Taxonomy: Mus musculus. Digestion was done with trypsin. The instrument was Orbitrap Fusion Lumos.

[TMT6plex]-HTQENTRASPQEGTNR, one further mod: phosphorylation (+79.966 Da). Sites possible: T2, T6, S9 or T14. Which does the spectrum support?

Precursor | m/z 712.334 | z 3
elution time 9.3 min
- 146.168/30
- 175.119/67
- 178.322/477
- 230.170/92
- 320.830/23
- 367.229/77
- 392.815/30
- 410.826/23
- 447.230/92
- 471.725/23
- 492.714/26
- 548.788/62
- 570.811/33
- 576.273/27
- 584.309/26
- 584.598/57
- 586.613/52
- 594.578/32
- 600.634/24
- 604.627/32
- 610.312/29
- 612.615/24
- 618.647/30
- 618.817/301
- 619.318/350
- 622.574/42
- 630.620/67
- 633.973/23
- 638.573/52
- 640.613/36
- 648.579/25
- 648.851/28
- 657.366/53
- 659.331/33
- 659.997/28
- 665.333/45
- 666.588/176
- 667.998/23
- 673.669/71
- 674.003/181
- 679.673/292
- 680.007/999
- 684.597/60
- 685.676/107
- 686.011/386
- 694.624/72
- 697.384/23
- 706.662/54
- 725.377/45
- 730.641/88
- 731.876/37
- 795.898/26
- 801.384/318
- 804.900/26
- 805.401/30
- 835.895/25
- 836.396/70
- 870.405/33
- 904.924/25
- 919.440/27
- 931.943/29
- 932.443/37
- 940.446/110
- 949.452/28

The evidence from b7²⁺ at 548.788 and b8²⁺ at 584.309 fits S9 and not T6. The evidence from y4 at 447.230, y5 at 576.273 and y7 at 801.384 fits S9 and not T14. For b7²⁺ at 548.788, b8²⁺ at 584.309 and b4 at 725.377, S9 gives a match and placement on T2 gives none. S9 bears the modification, and the peptide is [TMT6plex]-HTQENTRAS[Phospho]PQEGTNR.

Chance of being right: 99%
Fragment ions: 619.318 [b9-H3PO4²⁺ M+1], 801.384 [y7], 618.817 [b9-H3PO4²⁺], 679.673 [prec-H3PO4³⁺], 230.170 [cleaved tag], 447.230 [y4], 367.229 [b1], 175.119 [y1], 548.788 [b7²⁺], 706.662 [prec-NH3³⁺], 725.377 [b4], 932.443 [b15-H3PO4²⁺ M+1], 870.405 [y8-H3PO4], 931.943 [b15-H3PO4²⁺], 576.273 [y5], 795.898 [b12-H3PO4²⁺], 584.309 [b8²⁺], 697.384 [a4]